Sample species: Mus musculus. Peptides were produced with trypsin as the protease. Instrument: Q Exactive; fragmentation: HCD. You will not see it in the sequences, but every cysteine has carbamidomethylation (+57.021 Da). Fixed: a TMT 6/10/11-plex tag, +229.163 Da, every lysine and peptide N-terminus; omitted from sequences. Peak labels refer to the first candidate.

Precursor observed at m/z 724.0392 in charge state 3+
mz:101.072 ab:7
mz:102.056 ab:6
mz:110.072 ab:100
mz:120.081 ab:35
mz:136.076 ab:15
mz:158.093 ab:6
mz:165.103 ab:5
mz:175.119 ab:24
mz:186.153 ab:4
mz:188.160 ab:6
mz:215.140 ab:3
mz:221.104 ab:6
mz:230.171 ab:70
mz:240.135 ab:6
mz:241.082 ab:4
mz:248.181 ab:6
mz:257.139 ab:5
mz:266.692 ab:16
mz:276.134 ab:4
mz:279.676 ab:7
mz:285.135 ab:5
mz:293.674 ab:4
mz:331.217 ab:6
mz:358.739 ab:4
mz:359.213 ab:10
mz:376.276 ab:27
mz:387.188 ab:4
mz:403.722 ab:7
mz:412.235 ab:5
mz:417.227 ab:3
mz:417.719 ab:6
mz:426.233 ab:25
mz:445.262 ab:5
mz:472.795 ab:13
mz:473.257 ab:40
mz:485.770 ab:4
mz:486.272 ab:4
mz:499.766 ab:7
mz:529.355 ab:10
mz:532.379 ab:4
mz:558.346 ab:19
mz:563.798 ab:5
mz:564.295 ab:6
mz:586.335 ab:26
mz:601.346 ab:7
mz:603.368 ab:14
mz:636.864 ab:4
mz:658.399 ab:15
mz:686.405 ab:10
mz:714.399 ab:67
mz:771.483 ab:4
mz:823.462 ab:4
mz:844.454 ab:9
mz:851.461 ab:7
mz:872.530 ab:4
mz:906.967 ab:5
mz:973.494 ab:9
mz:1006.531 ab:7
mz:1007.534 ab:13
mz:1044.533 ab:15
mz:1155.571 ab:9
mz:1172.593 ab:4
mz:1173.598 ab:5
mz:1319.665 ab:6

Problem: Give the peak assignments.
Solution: y1 +R = 175.119; y7 = 844.454; y8 +E = 973.494; y9 +A = 1044.533; y10 +Q = 1172.593; y11 +F = 1319.665; b1 +E = 359.213; b2 +N = 473.257; b3 +I = 586.335; b4 +Q = 714.399; b5 +H = 851.461; b5++ = 426.233; b6++ +F = 499.766; b7++ +Q = 563.798; y1-NH3 = 158.093; y10-NH3 = 1155.571; b5-H2O++ = 417.227; b5-NH3++ = 417.719; a1 = 331.217; a2 = 445.262; a3 = 558.346; a4 = 686.405; a5 = 823.462; int HF-CO = 257.139; int FQ = 276.134; int HF = 285.135; imm Q = 101.072; imm E = 102.056; imm H = 110.072; imm F = 120.081; intact tag = 230.171; b7++ isotope = 564.295; y10 isotope = 1173.598

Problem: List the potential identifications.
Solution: ENIQHFQAEEEANLLR
Probability: 99%
Competing matches: none

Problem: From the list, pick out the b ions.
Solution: b1, b2, b3, b4, b5, b6 and b7.

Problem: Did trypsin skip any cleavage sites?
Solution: Missed cleavages: none.

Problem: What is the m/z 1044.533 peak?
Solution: The ion observed at m/z 1044.533 is y9. It represents the last 9 residues (AEEEANLLR), charge 1+.